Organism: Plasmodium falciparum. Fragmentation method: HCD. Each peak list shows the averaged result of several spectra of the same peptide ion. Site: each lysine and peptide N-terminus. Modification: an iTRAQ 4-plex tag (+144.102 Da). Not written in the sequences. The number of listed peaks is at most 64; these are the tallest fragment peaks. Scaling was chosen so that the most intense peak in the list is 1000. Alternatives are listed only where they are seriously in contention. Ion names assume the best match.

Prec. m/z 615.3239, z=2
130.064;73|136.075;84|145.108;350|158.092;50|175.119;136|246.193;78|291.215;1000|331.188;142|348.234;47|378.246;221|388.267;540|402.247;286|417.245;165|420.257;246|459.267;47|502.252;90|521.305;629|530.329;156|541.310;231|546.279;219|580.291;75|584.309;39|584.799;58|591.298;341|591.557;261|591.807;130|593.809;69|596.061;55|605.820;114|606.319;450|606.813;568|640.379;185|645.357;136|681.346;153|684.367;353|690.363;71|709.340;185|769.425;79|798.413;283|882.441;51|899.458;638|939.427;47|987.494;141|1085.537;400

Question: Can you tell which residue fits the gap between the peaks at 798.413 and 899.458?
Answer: The gap is 101.045, which matches threonine (T), residue mass 101.048.

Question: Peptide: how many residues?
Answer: Its length is 7 residues.

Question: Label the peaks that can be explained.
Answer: 291.215 (y1), 420.257 (y2), 521.305 (y3), 684.367 (y4), 798.413 (y5), 899.458 (y6), 331.188 (b1), 546.279 (b3), 709.340 (b4), 939.427 (b6), 402.247 (y2-H2O), 681.346 (a4), 606.319 (prec-H2O++), 606.813 (prec-NH3++), 136.075 (immonium Y), 145.108 (tag ion)

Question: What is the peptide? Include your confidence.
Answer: WTNYTEK
Chance of being right: 99%

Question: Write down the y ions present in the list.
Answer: y1, y2, y3, y4, y5 and y6.

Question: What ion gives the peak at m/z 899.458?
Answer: Peak at m/z 899.458, assigned y6: the last 6 residues (TNYTEK), charge 1+.

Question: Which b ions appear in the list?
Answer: b1, b3, b4 and b6.